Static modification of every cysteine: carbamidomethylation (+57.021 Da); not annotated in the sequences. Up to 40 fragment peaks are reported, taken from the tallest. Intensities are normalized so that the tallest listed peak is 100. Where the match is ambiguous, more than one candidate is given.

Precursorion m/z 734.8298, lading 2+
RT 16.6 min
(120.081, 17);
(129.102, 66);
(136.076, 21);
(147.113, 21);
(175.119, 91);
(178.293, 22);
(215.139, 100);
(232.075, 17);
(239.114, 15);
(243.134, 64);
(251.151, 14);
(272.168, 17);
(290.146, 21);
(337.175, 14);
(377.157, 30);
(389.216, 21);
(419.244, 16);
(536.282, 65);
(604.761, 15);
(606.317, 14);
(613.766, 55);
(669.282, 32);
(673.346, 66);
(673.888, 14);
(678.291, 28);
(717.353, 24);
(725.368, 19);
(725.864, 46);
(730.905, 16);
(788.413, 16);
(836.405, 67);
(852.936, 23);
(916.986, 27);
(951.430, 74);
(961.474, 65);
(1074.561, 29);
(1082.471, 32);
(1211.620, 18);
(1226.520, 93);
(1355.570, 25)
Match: LEGSMDYHFVDR, probability 99%
Modified residues: none
Bonds covered: 10 of 11
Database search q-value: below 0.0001
Protein: Tudor domain-containing protein 6 (Tdrd6, P61407)
Protein positions: 1795-1806
Taxon: Mus musculus
Fragment assignments: 120.081 [Imm-F], 136.076 [Imm-Y], 175.119 [y1], 215.139 [a2], 243.134 [b2], 290.146 [y2], 389.216 [y3], 536.282 [y4], 604.761 [y10-H2O++], 613.766 [y10++], 669.282 [y11-H2O++], 673.346 [y5], 678.291 [y11++], 836.405 [y6], 951.430 [y7], 1082.471 [y8], 1226.520 [y10], 1355.570 [y11]

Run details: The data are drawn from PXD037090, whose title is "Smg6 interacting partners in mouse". The sample comes from Mus musculus. Recorded for this sample: material: chromatoid body from testis; genotype: control (Smg6 floxed, Ngn3-Cre negative); extract: DDX4 immunoprecipitation (chromatoid body isolation). The protein sample was treated with trypsin for digestion. Fragment spectra were generated by HCD and measured on LTQ Orbitrap Elite.